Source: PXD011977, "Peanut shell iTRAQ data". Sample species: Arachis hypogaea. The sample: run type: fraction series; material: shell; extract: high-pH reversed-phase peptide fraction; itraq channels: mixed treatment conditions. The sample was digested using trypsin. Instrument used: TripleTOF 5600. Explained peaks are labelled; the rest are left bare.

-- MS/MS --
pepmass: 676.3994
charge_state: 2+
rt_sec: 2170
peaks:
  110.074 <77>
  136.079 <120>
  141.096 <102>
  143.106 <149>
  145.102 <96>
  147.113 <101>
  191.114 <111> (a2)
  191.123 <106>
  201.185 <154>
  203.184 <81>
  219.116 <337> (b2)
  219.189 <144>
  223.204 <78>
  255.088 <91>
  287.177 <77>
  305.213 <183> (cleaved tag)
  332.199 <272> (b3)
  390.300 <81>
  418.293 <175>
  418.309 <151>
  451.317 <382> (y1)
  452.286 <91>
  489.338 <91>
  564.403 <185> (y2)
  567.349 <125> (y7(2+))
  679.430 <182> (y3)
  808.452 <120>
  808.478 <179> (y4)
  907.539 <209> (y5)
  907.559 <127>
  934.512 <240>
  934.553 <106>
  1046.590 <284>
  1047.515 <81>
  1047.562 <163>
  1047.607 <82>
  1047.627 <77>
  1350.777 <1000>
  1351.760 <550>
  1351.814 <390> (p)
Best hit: FALLVEDLK(itraq8) (prob. 0.99)
Modified residues: an iTRAQ 8-plex tag on K9
Precursor error: -16.5 ppm
Cleavages seen: 7 of 8
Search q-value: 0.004
Measured neutral mass: 1350.784 Da